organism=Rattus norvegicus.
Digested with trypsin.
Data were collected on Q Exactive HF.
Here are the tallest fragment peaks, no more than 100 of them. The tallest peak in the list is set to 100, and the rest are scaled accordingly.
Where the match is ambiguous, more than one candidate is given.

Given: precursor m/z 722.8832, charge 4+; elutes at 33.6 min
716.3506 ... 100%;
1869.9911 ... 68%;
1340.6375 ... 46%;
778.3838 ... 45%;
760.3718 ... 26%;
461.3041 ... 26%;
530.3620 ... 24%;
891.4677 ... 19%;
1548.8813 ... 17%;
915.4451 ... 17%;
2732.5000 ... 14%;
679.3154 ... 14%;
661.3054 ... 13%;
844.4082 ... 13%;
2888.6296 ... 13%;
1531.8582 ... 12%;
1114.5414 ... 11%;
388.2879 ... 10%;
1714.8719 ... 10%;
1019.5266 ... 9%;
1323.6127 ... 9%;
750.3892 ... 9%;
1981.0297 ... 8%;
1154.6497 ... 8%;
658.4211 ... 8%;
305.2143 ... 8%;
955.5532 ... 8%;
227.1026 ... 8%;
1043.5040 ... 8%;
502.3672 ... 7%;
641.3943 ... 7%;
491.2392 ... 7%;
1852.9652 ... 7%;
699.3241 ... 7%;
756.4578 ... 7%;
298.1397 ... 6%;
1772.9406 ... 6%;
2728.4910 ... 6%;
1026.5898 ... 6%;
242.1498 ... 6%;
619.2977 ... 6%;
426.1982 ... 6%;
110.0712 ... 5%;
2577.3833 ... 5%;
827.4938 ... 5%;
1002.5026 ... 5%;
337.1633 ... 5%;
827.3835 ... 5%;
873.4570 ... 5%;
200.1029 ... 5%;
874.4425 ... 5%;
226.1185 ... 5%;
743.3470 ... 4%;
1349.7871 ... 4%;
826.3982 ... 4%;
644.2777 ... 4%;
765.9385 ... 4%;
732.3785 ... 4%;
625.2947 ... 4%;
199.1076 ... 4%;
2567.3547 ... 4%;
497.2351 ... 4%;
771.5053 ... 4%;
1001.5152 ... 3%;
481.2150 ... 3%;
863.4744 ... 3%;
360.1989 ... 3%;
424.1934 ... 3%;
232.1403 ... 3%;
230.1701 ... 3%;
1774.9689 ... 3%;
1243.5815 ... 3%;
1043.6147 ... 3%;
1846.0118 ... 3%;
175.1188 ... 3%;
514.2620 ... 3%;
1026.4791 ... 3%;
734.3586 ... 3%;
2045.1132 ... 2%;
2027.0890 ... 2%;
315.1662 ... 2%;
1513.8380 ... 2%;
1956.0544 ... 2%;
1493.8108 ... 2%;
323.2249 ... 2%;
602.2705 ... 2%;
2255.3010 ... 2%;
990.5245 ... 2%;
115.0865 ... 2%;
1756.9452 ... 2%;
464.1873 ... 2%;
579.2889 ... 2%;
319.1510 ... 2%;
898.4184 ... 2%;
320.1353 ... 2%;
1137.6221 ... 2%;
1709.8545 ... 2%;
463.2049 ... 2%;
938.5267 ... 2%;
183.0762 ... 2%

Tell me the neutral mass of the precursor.
With 1.00728 as the proton mass, (m/z − 1.00728) × 4 = 2887.504 Da.

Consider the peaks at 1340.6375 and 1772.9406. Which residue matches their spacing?
Subtraction gives 432.3031, which matches the residue mass of lysine (K) with a TMTpro tag (432.3021).

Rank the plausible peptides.
QAHSGPTVLQPK[TMTpro]PEAQAQPQMQGR
Estimated confidence: 0.99

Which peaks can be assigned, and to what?
110.0712 [imm(H)], 175.1188 [y1], 183.0762 [b2-NH3], 199.1076 [internal PT], 200.1029 [b2], 226.1185 [internal QP], 227.1026 [internal PE], 232.1403 [y2], 242.1498 [internal LQ], 298.1397 [internal PEA], 305.2143 [intact tag], 319.1510 [b3-H2O], 320.1353 [b3-NH3], 337.1633 [b3], 360.1989 [y3], 424.1934 [b4], 426.1982 [internal PEAQ], 463.2049 [b5-H2O], 464.1873 [b5-NH3], 481.2150 [b5], 491.2392 [y4], 497.2351 [internal PEAQA], 502.3672 [internal PK[TMTpro]-CO], 530.3620 [internal PK[TMTpro]], 602.2705 [y5-NH3], 619.2977 [y5], 625.2947 [internal PEAQAQ], 658.4211 [internal QPK[TMTpro]], 661.3054 [b7-H2O], 679.3154 [b7], 699.3241 [y6-NH3], 716.3506 [y6], 750.3892 [a8], 756.4578 [internal PK[TMTpro]PE], 760.3718 [b8-H2O], 765.9385 [b12-H2O 2+], 771.5053 [internal LQPK[TMTpro]], 778.3838 [b8], 827.3835 [y7-NH3], 827.4938 [internal PK[TMTpro]PEA], 844.4082 [y7], 863.4744 [a9], 873.4570 [b9-H2O], 874.4425 [b9-NH3], 891.4677 [b9], 898.4184 [y8-NH3], 915.4451 [y8], 955.5532 [internal PK[TMTpro]PEAQ], 990.5245 [y15-H2O 2+], 1001.5152 [b10-H2O], 1002.5026 [b10-NH3], 1019.5266 [b10], 1026.4791 [y9-NH3], 1043.5040 [y9], 1114.5414 [y10], 1243.5815 [y11], 1323.6127 [y12-NH3], 1340.6375 [y12], 1531.8582 [b12-NH3], 1548.8813 [b12], 1772.9406 [y13], 1774.9689 [b14], 1846.0118 [b15], 1852.9652 [y14-NH3], 1869.9911 [y14], 1956.0544 [b16-H2O], 1981.0297 [y15-NH3], 2027.0890 [b17-H2O], 2045.1132 [b17]